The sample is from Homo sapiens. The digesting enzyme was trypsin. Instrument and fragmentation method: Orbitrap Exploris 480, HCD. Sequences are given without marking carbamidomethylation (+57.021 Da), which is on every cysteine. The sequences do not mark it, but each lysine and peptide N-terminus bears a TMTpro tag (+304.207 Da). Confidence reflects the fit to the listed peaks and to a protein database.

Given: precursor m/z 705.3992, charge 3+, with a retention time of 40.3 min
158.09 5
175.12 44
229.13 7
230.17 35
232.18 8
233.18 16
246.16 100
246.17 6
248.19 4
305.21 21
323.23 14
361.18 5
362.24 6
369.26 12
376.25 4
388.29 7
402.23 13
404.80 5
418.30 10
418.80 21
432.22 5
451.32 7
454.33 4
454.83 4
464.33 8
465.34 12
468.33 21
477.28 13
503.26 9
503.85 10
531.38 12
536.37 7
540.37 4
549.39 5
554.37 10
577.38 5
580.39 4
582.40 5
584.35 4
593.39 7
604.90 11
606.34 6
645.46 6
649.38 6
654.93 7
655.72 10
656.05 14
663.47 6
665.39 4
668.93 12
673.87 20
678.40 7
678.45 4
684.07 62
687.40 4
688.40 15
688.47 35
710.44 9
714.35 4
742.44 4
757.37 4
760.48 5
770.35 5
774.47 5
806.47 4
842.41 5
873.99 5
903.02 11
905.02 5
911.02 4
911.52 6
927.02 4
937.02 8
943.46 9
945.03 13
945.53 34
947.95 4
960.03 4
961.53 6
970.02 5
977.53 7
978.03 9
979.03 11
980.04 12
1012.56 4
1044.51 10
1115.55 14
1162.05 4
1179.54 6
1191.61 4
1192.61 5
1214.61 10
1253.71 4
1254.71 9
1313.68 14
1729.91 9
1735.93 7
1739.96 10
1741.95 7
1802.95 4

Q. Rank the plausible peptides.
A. KVVATTQM(ox)QAADAR 99%

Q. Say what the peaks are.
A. 158.09 y1-NH3, 175.12 y1, 229.13 y2-NH3, 246.16 y2, 305.21 tag ion, 361.18 y3, 369.26 b1++, 418.80 b2++, 432.22 y4, 468.33 b3++, 503.26 y5, 503.85 b4++, 554.37 b5++, 604.90 b6++, 668.93 b7++, 684.07 precursor-CH4SO+++, 714.35 y7-CH4SO, 742.44 b8++, 806.47 b9++, 842.41 y8-CH4SO, 943.46 y9-CH4SO, 961.53 b13-H2O++, 1044.51 y10-CH4SO, 1115.55 y11-CH4SO, 1179.54 y11, 1214.61 y12-CH4SO, 1313.68 y13-CH4SO

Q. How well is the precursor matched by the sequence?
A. The error is -2.5 ppm relative to the theoretical m/z of 705.4010.

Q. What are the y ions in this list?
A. y1, y2, y3, y4, y5 and y11.

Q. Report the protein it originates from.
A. Aminopeptidase N (ANPEP, P15144), residues 205 to 218.

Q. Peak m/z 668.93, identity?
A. The signal at m/z 668.93 corresponds to b7++, namely the first 7 residues (KVVATTQ), charge 2+.